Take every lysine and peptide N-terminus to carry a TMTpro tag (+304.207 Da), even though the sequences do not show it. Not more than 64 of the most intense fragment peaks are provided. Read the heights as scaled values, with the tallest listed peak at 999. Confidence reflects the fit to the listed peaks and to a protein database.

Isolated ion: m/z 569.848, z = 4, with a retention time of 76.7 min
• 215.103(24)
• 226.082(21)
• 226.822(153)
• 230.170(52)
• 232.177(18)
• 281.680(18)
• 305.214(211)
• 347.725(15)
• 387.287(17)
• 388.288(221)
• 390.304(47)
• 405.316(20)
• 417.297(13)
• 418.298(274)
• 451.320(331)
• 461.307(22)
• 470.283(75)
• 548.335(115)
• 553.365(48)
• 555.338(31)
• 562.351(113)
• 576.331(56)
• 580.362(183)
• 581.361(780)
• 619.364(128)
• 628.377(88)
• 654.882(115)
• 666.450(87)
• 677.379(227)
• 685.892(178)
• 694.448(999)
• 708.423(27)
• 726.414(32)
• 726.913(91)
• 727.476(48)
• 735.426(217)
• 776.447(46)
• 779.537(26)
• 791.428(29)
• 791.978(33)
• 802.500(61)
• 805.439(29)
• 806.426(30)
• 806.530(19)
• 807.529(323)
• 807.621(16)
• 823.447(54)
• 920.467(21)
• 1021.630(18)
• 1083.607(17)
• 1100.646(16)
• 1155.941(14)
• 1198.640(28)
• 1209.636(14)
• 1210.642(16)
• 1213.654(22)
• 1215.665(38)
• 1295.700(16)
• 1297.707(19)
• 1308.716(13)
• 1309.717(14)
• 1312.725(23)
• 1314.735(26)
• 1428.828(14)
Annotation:
215.103	internal VD
281.680	y2-H2O^2
305.214	tag ion
390.304	a1
418.298	b1
451.320	y1
548.335	internal DK
553.365	a2
562.351	y2-H2O
580.362	y2
581.361	b2
628.377	y5^2
666.450	a3
677.379	y3-NH3
685.892	y6^2
694.448	b3
726.414	y7-H2O^2
726.913	y7-NH3^2
735.426	y7^2
776.447	internal VDKE
779.537	a4
805.439	y4-H2O
806.426	y4-NH3
807.529	b4
823.447	y4
1021.630	b6
Leading candidate: LYLIVDKENEK (confidence 99%)
Mods: only the fixed ones; Matched intensity: 75%; Backbone bonds with an ion: 9 of 10; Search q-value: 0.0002; Observed mass: 2275.363 Da; Order taken from the database: E8-N9

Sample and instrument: Digestion: trypsin. Mass spectrometer used: Orbitrap Fusion Lumos.